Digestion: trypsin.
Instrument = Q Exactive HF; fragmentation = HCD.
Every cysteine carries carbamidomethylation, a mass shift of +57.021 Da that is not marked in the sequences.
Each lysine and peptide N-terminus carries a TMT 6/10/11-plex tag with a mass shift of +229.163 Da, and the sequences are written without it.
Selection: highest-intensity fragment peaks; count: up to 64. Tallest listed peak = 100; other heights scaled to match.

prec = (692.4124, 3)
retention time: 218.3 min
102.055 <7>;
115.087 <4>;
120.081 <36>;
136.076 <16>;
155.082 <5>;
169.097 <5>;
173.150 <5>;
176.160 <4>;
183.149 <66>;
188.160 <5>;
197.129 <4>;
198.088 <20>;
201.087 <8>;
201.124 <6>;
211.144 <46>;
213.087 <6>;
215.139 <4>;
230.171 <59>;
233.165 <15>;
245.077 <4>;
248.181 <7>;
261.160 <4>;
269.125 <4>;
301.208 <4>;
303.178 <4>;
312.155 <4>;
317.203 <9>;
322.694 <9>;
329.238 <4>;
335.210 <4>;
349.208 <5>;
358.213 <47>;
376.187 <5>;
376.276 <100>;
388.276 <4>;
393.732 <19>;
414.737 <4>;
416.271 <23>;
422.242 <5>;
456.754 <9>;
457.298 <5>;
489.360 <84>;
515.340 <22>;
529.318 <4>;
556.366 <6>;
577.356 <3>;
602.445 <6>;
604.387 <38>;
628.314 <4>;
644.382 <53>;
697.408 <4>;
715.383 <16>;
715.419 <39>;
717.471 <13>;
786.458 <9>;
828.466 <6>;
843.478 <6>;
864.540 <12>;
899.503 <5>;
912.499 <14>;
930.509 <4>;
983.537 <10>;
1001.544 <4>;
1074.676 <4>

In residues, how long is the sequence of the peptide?
Peptide length = 16 residues.

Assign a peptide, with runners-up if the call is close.
SVVEAAGSAPLFLDLK
Match probability: 99%

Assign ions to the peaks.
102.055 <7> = immonium E;
115.087 <4> = ?;
120.081 <36> = immonium F;
136.076 <16> = ?;
155.082 <5> = ?;
169.097 <5> = int AP;
173.150 <5> = ?;
176.160 <4> = ?;
183.149 <66> = int PL-CO;
188.160 <5> = ?;
197.129 <4> = ?;
198.088 <20> = ?;
201.087 <8> = int EA;
201.124 <6> = ?;
211.144 <46> = int PL;
213.087 <6> = ?;
215.139 <4> = ?;
230.171 <59> = intact tag;
233.165 <15> = int LF-CO;
245.077 <4> = ?;
248.181 <7> = ?;
261.160 <4> = int LF;
269.125 <4> = ?;
301.208 <4> = ?;
303.178 <4> = ?;
312.155 <4> = ?;
317.203 <9> = b1;
322.694 <9> = ?;
329.238 <4> = ?;
335.210 <4> = ?;
349.208 <5> = ?;
358.213 <47> = int PLF;
376.187 <5> = int FLD;
376.276 <100> = y1;
388.276 <4> = a2;
393.732 <19> = ?;
414.737 <4> = ?;
416.271 <23> = b2;
422.242 <5> = ?;
456.754 <9> = ?;
457.298 <5> = ?;
489.360 <84> = y2;
515.340 <22> = b3;
529.318 <4> = ?;
556.366 <6> = ?;
577.356 <3> = ?;
602.445 <6> = ?;
604.387 <38> = y3;
628.314 <4> = ?;
644.382 <53> = b4;
697.408 <4> = b5-H2O;
715.383 <16> = ?;
715.419 <39> = b5;
717.471 <13> = y4;
786.458 <9> = b6;
828.466 <6> = ?;
843.478 <6> = b7;
864.540 <12> = y5;
899.503 <5> = ?;
912.499 <14> = b8-H2O;
930.509 <4> = b8;
983.537 <10> = b9-H2O;
1001.544 <4> = b9;
1074.676 <4> = y7